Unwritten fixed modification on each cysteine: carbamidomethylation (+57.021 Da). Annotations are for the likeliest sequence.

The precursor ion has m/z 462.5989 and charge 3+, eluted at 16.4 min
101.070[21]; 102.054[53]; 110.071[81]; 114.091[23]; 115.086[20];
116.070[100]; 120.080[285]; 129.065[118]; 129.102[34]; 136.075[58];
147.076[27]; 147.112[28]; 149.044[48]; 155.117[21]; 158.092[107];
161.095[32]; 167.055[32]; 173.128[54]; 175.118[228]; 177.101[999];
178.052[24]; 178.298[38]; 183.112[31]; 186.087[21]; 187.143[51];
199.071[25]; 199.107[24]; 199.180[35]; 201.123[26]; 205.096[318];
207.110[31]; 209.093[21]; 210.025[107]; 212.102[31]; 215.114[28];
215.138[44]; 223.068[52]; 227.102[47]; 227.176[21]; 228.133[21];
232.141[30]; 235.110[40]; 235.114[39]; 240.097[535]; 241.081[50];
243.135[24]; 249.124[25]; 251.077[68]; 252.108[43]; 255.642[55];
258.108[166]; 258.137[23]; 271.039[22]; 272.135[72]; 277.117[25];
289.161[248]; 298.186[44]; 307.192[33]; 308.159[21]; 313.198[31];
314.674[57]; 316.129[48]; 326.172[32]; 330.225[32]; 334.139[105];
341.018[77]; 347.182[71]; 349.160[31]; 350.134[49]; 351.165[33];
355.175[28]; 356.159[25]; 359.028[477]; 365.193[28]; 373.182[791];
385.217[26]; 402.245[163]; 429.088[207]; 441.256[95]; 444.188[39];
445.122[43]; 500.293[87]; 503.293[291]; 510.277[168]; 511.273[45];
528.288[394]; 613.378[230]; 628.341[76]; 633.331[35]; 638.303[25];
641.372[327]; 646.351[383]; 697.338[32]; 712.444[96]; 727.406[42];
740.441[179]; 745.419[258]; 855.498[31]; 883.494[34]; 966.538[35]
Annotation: 175.118 y1 +R; 232.141 y2 +G; 289.161 y3 +G; 402.245 y4 +I; 503.293 y5 +T; 646.351 y6 +E(+14.02); 745.419 y7 +V; 313.198 b3 +RVG; 441.256 b4 +Q; 528.288 b5 +S; 641.372 b6 +I; 740.441 b7 +V; 883.494 b8 +E(+14.02); 158.092 y1-NH3; 215.114 y2-NH3; 272.135 y3-NH3; 385.217 y4-NH3; 628.341 y6-H2O; 314.674 y6-H2O^2; 727.406 y7-H2O; 120.080 b2-NH3^2; 510.277 b5-H2O; 255.642 b5-H2O^2; 966.538 b9-H2O; 500.293 a5; 613.378 a6; 712.444 a7; 855.498 a8; 228.133 IGG internal; 101.070 Q immonium
Suggested sequence: RVGQSIVE(+14.02)TIGGR
Estimated probability: 90%
PTMs: methylation on E8 | Calculated mass: 1384.7787 Da | Share of listed intensity explained: 40% | Bonds covered: 10 of 12

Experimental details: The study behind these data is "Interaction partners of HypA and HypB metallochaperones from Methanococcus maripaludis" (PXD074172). The sample originates from Methanococcus maripaludis. Conditions of this sample: material: Strep-Tactin affinity-purified protein complexes. Digest: trypsin. The experiment used Orbitrap Fusion Lumos as its mass spectrometer.